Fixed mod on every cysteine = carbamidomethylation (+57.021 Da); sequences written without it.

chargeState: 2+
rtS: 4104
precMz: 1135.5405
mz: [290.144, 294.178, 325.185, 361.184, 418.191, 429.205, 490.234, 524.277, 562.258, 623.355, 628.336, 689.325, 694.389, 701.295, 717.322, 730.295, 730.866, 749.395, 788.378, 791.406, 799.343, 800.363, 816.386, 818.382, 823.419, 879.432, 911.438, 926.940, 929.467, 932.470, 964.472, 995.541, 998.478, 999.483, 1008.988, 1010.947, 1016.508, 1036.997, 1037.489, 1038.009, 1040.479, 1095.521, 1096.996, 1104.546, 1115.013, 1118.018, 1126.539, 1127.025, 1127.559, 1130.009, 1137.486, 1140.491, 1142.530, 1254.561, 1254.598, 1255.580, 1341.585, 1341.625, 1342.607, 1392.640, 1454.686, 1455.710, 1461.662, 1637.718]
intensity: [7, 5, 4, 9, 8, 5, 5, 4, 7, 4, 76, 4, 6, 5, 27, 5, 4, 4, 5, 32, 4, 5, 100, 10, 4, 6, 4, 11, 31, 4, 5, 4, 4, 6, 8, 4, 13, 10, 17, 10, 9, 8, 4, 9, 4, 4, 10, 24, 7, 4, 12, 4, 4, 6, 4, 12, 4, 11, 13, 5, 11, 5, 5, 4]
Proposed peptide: (+26.02)-DLYANNVLSGGTTM(+15.99)YPGIADR (40%) or anything else (60%)
Peak annotations:
- 290.144: y2
- 361.184: y3
- 418.191: b3
- 562.258: y10-NH3^2
- 628.336: y6
- 689.325: a6
- 717.322: b6
- 791.406: y7
- 799.343: b7-NH3
- 816.386: b7
- 926.940: y18^2
- 929.467: b8
- 998.478: b9-H2O
- 999.483: b9-NH3
- 1016.508: b9
- 1126.539: p-H2O^2
- 1127.025: p-NH3^2
- 1254.561: y12
- 1341.625: y13
- 1454.686: y14
- 1461.662: b14-H2O

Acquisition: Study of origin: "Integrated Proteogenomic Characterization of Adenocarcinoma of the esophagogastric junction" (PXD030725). Species sampled: Homo sapiens. Tissue ground under liquid nitrogen, lysed, TCA precipitated, trypsin digested; phosphopeptides enriched by IMAC; nanoElute reversed-phase gradient, timsTOF Pro in PASEF mode. Sample details: material: esophagogastric junction tissue. Enzyme used for proteolysis: trypsin.